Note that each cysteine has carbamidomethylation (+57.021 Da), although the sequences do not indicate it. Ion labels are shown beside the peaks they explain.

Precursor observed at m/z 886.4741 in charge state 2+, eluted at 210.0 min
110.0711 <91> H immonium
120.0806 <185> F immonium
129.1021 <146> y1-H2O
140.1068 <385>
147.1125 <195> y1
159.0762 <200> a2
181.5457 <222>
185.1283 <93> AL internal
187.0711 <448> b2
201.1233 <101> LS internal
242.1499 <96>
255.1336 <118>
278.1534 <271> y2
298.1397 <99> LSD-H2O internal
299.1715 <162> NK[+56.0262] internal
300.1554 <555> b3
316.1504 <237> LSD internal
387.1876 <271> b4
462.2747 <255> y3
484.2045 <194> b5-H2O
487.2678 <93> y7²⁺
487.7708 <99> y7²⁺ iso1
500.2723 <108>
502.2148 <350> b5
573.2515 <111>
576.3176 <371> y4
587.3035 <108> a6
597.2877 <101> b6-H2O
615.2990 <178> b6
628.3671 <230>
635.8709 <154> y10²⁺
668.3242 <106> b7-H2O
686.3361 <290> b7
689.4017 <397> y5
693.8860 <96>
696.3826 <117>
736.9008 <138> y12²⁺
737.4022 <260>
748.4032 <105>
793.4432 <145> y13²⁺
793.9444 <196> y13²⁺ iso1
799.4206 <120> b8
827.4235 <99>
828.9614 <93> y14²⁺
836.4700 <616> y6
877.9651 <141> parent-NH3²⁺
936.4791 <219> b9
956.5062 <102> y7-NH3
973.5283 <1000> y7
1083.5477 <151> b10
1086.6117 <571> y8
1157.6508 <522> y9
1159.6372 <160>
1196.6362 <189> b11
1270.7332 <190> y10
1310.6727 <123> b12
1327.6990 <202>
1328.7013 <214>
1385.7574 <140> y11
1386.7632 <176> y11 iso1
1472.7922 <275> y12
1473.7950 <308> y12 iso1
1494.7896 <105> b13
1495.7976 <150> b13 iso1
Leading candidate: DALSDLALHFLNK[+56.0262]MK
Confidence: 90%
PTMs: propionylation on K13
Elemental formula: C80H130N20O23S
Intensity explained: 82%
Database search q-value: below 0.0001
From protein: T-complex protein 1 subunit delta (CCT4, P50991)
Position in protein: 307-321
Species: Homo sapiens
Residues the ladder does not order: none

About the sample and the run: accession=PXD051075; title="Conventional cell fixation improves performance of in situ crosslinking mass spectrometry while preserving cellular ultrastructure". Organisms in this study: Escherichia coli and Homo sapiens. The sample: strain: A549; material: cells; treatment: no fixation; dose: 1 mM labeling reagent; time: 30 min labeling; medium: Ham's F-12K with 10% FBS. Proteins were subjected to digestion with trypsin. Instrument: Orbitrap Eclipse; fragmentation: HCD.